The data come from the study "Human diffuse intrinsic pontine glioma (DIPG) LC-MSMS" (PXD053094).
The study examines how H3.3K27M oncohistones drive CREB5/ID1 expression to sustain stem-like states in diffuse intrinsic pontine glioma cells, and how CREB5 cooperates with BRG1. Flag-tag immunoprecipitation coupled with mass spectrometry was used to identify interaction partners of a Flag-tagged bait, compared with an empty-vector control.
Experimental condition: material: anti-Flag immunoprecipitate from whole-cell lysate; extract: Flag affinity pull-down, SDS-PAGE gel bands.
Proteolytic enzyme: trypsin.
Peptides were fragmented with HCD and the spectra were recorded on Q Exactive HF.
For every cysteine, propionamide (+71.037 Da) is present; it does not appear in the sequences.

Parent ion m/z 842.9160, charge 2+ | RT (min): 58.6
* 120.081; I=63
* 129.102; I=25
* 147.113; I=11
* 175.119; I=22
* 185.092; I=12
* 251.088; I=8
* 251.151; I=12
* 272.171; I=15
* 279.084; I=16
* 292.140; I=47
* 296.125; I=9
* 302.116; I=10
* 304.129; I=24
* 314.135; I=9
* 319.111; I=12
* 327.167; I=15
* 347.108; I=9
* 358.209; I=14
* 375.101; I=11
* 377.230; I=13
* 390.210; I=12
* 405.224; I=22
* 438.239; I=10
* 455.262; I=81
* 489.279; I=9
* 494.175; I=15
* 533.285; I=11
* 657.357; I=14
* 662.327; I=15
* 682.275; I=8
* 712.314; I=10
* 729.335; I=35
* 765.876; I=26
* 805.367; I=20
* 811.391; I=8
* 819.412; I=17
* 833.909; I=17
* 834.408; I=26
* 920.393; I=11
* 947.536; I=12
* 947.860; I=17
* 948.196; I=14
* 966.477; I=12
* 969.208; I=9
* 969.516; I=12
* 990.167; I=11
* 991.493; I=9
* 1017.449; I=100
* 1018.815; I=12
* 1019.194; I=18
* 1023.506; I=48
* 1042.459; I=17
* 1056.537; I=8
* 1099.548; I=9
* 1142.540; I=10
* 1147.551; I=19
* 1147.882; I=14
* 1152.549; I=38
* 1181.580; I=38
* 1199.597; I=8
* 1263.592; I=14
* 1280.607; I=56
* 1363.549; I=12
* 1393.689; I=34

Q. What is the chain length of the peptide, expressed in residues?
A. It contains 15 residues.

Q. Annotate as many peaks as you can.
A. 175.119 -> y1, 390.210 -> y3, 489.279 -> y4, 819.412 -> y7, 966.477 -> y8, 1023.506 -> y9, 1152.549 -> y10, 1280.607 -> y11, 1393.689 -> y12, 765.876 -> y13²⁺, 292.140 -> b3, 405.224 -> b4, 533.285 -> b5, 662.327 -> b6, 1263.592 -> y11-NH3, 377.230 -> a4, 833.909 -> p-H2O²⁺, 834.408 -> p-NH3²⁺, 120.081 -> immonium F

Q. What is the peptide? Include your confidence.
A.
#1 PGHLQEGFGCVVTNR (99%)

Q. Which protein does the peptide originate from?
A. SERPINE1 mRNA-binding protein 1 (SERBP1, Q8NC51), residues 2 to 16.

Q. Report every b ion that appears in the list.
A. b3, b4, b5 and b6.